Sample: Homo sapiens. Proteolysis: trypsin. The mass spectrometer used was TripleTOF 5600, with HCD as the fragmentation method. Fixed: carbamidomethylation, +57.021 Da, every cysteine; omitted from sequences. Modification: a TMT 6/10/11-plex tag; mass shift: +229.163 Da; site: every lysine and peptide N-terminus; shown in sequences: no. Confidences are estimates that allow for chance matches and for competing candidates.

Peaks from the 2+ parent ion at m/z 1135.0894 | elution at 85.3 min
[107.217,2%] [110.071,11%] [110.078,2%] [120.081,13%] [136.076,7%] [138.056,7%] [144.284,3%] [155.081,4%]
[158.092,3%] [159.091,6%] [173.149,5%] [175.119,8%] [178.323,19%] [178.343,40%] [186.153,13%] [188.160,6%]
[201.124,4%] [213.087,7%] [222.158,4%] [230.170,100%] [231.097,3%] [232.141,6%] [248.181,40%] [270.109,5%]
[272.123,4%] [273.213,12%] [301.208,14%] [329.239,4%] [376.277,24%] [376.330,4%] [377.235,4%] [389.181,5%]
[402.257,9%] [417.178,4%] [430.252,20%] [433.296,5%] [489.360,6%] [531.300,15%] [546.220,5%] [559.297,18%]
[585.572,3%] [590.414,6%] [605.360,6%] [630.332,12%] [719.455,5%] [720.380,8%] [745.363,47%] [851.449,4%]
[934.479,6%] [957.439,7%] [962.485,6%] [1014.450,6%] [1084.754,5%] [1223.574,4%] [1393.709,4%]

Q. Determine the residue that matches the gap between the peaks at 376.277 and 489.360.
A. gap=113.083; residue=leucine or isoleucine (L/I); residue mass=113.084

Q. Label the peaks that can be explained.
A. y1 (376.277); y2 (489.360); y3 (590.414); y4 (719.455); b1 (301.208); b2 (430.252); b3 (559.297); b4 (630.332); b5 (745.363); b7 (957.439); b8 (1014.450); a1 (273.213); a2 (402.257); a3 (531.300); int. PDG (270.109); int. PDGF (417.178); int. PDGFE (546.220); Imm-F (120.081); tag ion (230.170)

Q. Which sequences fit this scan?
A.
1. AEEADPDGFEFLETLK, 99%